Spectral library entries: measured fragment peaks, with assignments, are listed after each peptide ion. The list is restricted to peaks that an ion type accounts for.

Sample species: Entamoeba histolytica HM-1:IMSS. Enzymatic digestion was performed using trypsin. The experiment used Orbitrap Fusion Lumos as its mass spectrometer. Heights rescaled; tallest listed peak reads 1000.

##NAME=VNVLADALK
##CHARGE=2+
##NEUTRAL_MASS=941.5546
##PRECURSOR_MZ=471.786
#M/Z	rel. int.	assignment
129.1021	133	y1-H2O
130.0862	64	y1-NH3
147.1128	169	y1
157.1334	33	int(LA-CO)
185.1286	44	int(LA)
185.1646	35	int(VL-CO)
186.1236	267	a2
187.0716	23	int(AD)
197.0920	230	b2-NH3
213.1598	32	int(VL)
214.1186	1000	b2
242.1863	18	y2-H2O
258.1083	143	int(ADA)
260.1968	122	y2
284.1964	16	int(VLA)
296.1604	46	b3-NH3
300.1553	97	int(LAD)
313.1870	123	b3
327.2014	35	int(NVL)
331.2338	188	y3
371.1923	179	int(LADA)
398.2398	18	int(NVLA)
399.2240	38	int(VLAD)
446.2611	121	y4
517.2977	551	y5
630.3816	643	y6
729.4489	466	y7
826.4650	70	y8-NH3
843.4919	307	y8
Probability correct: 99%

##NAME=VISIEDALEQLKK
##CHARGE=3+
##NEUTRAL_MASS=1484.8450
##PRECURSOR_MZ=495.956
#M/Z	rel. int.	assignment
185.1648	1000	a2
213.1596	252	b2
275.2084	84	y2
358.1613	51	int(IED)
371.1922	55	int(LEQ)
388.2924	97	y3
415.2620	49	y7++
429.1978	49	int(IEDA)
516.3511	80	y4
528.2905	125	y9-H2O++
537.2947	115	y9++
593.8357	63	y10++
637.3519	254	y11++
645.3931	195	y5
758.4754	203	y6
829.5160	204	y7
944.5410	314	y8
1055.5684	111	y9-H2O
1073.5815	626	y9
Probability correct: 99%